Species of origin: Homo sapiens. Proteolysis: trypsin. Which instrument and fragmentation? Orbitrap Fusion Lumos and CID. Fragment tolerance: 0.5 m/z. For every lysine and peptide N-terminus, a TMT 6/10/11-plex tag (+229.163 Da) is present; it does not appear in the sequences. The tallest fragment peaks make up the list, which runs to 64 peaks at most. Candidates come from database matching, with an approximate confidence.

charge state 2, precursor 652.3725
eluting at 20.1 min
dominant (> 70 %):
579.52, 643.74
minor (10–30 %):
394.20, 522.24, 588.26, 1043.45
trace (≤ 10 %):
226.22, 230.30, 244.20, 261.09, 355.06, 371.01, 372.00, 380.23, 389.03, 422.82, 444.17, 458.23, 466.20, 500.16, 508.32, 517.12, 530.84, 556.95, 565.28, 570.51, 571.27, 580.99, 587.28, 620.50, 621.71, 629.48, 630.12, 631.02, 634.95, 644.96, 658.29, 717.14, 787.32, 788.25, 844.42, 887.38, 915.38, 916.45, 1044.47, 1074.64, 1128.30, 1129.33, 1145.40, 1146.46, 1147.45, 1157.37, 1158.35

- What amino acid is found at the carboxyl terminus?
  Glutamine [Q].

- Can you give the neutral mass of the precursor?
  Subtract 1.00728 from the m/z and multiply the result by 2: 1302.730 Da.

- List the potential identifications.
  KAEGAQNQ (prob. 0.99)

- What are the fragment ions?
  261.09 y2+; 371.01 y3-H2O+; 389.03 y3+; 422.82 b4++; 458.23 b5++; 522.24 b6++; 579.52 b7++; 587.28 b1+; 787.32 b3+; 788.25 b3+ isotope; 844.42 b4+; 915.38 b5+; 916.45 b5+ isotope; 1043.45 b6+; 1044.47 b6+ isotope

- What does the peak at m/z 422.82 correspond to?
  m/z 422.82: b4++, the first 4 residues (KAEG), charge 2+.